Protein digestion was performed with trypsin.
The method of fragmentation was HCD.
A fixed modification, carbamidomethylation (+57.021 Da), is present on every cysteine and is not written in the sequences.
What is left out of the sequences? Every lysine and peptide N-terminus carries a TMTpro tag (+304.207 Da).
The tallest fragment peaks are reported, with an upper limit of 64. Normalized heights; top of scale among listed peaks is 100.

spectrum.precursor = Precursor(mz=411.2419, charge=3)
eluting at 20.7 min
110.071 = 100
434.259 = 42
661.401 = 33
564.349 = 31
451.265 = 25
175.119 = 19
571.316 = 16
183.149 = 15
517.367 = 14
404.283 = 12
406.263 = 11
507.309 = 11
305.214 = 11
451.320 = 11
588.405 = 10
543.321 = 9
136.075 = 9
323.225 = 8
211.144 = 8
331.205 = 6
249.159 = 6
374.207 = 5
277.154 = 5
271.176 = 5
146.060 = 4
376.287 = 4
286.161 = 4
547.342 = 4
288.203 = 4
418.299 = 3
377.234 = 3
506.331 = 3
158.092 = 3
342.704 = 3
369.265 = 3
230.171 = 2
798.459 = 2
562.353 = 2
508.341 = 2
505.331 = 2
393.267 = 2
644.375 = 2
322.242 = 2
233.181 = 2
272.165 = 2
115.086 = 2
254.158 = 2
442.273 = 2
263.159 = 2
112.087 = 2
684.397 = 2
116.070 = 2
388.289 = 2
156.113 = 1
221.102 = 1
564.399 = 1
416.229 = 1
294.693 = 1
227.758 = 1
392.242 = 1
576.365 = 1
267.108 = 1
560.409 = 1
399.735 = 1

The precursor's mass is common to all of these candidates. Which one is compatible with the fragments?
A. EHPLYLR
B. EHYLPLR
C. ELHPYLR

A; EHPLYLR.

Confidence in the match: 99%
Fragment ions:
110.071 → H immonium
434.259 → b1
661.401 → y5
564.349 → y4
451.265 → y3
175.119 → y1
571.316 → b2
183.149 → internal-PL-CO
406.263 → a1
305.214 → cleaved tag
543.321 → a2
136.075 → Y immonium
211.144 → internal-PL
331.205 → y5++
374.207 → internal-PLY
277.154 → b2-H2O++
271.176 → y2-NH3
286.161 → b2++
288.203 → y2
158.092 → y1-NH3
798.459 → y6
644.375 → y5-NH3
112.087 → R-NH3 immonium
399.735 → y6++